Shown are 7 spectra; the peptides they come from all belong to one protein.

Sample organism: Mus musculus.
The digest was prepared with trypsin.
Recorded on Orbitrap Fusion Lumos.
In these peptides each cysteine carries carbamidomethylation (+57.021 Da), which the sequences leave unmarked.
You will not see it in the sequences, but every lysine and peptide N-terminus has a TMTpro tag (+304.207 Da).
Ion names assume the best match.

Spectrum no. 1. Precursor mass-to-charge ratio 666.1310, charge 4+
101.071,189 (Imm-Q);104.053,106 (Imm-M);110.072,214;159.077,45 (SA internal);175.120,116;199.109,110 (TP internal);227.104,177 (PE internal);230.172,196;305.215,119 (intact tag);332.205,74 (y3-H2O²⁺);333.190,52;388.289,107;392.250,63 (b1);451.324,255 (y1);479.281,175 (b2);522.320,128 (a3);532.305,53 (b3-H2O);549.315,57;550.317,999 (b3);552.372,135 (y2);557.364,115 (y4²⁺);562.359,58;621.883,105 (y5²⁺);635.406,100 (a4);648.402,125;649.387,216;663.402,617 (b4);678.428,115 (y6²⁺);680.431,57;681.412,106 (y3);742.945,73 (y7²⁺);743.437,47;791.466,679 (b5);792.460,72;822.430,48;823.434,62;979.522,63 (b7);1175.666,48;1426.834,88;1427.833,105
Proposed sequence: SSAIQMGTPELEKETK
Confidence in the match: firm, 99%

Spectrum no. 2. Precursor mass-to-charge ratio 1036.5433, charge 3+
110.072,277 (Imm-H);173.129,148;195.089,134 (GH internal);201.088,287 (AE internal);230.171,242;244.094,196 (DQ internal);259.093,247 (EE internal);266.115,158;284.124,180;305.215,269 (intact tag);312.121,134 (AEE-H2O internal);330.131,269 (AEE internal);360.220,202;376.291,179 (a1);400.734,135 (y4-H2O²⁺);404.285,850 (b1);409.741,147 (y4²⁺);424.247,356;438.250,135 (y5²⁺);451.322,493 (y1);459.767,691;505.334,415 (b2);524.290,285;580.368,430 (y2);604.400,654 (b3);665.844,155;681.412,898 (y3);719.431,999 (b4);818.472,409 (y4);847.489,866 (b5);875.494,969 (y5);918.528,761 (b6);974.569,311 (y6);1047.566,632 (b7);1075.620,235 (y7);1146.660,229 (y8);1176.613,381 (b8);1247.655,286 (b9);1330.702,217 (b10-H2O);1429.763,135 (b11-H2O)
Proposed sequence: VTVDQAEEATVGQAEEATVGHTEK
Confidence in the match: firm, 99%

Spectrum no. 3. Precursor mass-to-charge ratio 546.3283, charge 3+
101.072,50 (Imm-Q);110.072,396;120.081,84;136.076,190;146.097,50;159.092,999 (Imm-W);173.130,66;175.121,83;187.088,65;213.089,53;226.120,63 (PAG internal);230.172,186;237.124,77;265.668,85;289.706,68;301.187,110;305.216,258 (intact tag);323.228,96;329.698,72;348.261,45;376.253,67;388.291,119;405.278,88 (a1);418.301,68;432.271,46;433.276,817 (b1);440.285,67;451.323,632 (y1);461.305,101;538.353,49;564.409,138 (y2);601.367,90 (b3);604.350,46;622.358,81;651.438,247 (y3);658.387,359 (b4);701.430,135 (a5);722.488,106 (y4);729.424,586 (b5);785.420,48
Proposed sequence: QPAGAWASIK
Confidence in the match: firm, 99%

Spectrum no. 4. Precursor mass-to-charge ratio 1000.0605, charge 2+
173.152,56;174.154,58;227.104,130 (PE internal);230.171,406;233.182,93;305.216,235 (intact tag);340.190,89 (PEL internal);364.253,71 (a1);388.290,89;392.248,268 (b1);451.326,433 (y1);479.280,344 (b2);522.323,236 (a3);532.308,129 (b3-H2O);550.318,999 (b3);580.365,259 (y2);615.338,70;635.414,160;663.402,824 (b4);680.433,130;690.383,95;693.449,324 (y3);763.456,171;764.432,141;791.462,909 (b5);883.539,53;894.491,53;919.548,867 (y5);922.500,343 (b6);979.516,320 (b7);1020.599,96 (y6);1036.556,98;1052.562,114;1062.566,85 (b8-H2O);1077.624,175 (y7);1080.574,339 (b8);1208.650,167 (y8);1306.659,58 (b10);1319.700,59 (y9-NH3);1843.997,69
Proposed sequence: SSAIQMGTPELEK
Confidence in the match: firm, 99%

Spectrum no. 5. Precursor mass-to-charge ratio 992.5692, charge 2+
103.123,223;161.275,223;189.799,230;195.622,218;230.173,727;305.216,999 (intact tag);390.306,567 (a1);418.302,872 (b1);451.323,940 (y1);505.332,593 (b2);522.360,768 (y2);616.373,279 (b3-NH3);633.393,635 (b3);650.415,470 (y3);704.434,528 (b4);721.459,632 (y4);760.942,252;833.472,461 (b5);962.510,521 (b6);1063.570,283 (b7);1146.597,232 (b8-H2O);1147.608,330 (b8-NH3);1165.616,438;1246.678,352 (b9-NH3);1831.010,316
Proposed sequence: LSQAEETTVAQAK
Confidence in the match: firm, 99%

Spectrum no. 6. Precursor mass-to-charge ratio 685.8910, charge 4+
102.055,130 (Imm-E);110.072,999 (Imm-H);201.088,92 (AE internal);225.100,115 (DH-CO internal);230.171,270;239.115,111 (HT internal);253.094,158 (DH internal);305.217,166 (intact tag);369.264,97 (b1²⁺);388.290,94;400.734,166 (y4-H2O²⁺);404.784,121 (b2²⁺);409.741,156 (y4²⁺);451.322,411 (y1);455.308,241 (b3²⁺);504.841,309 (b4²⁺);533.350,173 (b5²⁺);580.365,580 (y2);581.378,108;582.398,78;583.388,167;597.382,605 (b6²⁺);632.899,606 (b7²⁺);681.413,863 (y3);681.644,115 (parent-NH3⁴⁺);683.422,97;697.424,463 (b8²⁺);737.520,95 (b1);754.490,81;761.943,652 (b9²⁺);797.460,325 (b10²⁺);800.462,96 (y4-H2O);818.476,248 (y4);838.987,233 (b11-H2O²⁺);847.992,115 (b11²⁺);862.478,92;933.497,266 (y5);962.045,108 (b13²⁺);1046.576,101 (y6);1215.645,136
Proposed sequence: KATVGQAEEATIDHTEK
Confidence in the match: firm, 99%

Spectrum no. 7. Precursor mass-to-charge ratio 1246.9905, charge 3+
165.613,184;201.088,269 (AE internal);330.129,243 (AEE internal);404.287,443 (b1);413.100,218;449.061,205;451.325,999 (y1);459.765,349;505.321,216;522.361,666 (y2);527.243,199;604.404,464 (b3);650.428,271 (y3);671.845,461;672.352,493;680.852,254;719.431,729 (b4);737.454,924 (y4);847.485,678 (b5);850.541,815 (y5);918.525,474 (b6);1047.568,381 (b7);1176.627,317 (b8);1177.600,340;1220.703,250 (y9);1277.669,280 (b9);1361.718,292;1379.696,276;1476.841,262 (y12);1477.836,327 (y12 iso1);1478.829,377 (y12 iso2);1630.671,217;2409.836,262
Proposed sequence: VTVDQAEETTVGQAEEATVGQAGEAILSQAK
Confidence in the match: firm, 99%

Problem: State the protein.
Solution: A-kinase anchor protein 5 (Akap5, D3YVF0).

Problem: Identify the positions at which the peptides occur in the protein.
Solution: QPAGAWASIK (72-81), SSAIQMGTPELEK (213-225), SSAIQMGTPELEKETK (213-228), LSQAEETTVAQAK (348-360), KATVGQAEEATIDHTEK (377-393), VTVDQAEETTVGQAEEATVGQAGEAILSQAK (394-424), VTVDQAEEATVGQAEEATVGHTEK (515-538).

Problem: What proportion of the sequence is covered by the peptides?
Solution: The covered part amounts to 111 of 745 residues (15%).